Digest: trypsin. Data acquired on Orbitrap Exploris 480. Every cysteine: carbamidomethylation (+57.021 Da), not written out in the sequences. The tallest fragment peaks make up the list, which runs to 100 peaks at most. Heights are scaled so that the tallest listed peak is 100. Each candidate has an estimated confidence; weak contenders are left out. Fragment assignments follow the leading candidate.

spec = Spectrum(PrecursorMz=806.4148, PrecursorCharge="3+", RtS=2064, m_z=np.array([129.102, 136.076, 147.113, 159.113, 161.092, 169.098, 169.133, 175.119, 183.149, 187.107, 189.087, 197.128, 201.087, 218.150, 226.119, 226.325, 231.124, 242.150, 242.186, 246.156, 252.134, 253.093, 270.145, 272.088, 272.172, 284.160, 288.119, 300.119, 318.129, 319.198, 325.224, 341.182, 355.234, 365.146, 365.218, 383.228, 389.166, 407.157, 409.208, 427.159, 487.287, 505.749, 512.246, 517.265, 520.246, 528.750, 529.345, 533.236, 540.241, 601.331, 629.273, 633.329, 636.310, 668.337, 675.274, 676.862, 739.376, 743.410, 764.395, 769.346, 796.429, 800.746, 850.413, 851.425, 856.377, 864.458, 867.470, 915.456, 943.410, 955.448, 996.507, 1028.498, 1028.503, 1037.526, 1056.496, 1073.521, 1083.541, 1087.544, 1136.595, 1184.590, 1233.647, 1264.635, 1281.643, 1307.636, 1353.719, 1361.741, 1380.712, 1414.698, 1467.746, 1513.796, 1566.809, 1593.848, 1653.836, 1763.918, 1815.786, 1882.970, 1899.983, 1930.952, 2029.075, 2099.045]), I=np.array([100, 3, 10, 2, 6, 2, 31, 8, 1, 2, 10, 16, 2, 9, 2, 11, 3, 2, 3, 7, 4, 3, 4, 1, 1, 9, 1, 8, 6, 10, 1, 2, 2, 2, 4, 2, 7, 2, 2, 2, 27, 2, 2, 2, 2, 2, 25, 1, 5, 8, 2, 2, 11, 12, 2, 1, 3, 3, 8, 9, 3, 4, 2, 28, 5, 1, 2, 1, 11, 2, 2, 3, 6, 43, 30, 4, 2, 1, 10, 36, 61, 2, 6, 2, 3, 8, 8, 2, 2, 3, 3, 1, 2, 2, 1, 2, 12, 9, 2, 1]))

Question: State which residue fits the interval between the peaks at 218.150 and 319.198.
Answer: Gap of 101.048 observed, consistent with residue mass 101.048 for threonine (T).

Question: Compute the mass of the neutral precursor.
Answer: With 1.00728 as the proton mass, (m/z − 1.00728) × 3 = 2416.223 Da.

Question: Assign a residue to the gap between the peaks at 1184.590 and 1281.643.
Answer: Gap 97.053: proline (P), residue mass 97.053.

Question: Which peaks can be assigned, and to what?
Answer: y1+ +K 147.113, y2+ +A 218.150, y3+ +T 319.198, y5+ +PA 487.287, y6+ +N 601.331, y7+ +Y 764.395, y8+ +S 851.425, y10+ +SV 1037.526, y11+ +V 1136.595, y12+ +P 1233.647, y13+ +K 1361.741, y17+ 1763.918, y19+ +KH 2029.075, b2+ +TS 189.087, b3+ +E 318.129, b4+ +A 389.166, b5+ +K 517.265, b7+ +HD 769.346, b8+ +S 856.377, b9+ +S 943.410, b10+ +L 1056.496, b10++ 528.750, b11+ +K 1184.590, b12+ +P 1281.643, b13+ +V 1380.712, b14+ +S 1467.746, b15+ +V 1566.809, b16+ +S 1653.836, b18+ +YN 1930.952, b20+ +PA 2099.045, y1-H2O+ 129.102, y4-NH3++ 187.107, y18-H2O+ 1882.970, b3-H2O+ 300.119, b6-H2O+ 636.310, a2+ 161.092, a10+ 1028.498, precursor-NH3+++ 800.746, PA internal 169.098, PV-CO internal 169.133, PV internal 197.128, EA internal 201.087, LK internal 242.186, PAT-H2O internal 252.134, HD internal 253.093, PAT internal 270.145, PVS internal 284.160, SEA internal 288.119, KPV internal 325.224, PATA internal 341.182, SYN internal 365.146, PVSV internal 383.228, HDSS internal 427.159, PVSVSY internal 633.329, Imm-Y 136.076

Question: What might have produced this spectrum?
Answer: TSEAKHDSSLKPVSVSYNPATAK, probability 0.99